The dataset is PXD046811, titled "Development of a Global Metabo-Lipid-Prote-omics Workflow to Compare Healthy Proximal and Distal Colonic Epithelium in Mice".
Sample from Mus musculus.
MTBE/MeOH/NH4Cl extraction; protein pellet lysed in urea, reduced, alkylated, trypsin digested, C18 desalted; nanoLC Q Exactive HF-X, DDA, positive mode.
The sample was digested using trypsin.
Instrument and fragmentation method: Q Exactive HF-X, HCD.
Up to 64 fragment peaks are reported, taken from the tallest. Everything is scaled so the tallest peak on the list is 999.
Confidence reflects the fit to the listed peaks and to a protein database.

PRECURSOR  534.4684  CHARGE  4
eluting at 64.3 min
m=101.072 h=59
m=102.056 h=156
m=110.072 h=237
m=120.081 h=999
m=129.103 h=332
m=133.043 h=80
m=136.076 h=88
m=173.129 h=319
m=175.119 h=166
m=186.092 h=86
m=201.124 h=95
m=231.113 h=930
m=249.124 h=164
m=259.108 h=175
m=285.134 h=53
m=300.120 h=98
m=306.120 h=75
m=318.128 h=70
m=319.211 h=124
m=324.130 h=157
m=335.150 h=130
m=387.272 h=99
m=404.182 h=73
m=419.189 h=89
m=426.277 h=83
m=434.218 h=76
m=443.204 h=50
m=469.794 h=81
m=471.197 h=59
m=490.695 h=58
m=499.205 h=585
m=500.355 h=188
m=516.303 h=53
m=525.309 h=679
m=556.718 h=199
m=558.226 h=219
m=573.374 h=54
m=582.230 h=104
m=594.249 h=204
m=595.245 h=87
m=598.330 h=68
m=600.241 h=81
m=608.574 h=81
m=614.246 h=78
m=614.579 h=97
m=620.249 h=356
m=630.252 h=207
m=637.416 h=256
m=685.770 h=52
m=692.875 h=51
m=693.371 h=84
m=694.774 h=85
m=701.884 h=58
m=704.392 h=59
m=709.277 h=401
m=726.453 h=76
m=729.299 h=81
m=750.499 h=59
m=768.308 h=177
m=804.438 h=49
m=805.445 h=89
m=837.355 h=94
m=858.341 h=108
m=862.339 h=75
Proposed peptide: EFGEHFEFDC[Carbamidomethyl]KDC[Carbamidomethyl]VC[Carbamidomethyl]R
Match confidence: 99%
Other contenders: none found
Chemical formula: C90H127N25O30S3 | Monoisotopic mass: 2133.8343 Da | Precursor error: +4.8 ppm | Share of listed intensity explained: 53% | Backbone bonds with an ion: 13 of 15 | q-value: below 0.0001 | Residues whose order the peaks leave open: E1-F2, G3-E4
Fragment annotation:
ion	m/z
F immonium	120.081
y7++	499.205
y5	709.277
y14+++	620.249
H immonium	110.072
y12+++	558.226
y9++	630.252
y4	594.249
y8++	556.718
y11++	768.308
b2-H2O	259.108
y1	175.119
a2	249.124
int(GEH)	324.130
a1	102.056
y2	335.150
b7-H2O	858.341
b5-H2O	582.230
y6++	419.189
y10++	694.774
b6-H2O	729.299
b5	600.241
C(cam) immonium	133.043
y3	434.218
int(GEH-H2O)	306.120
int(FGEH)	471.197
y7-NH3++	490.695
int(HF)	285.134
y10-H2O++	685.770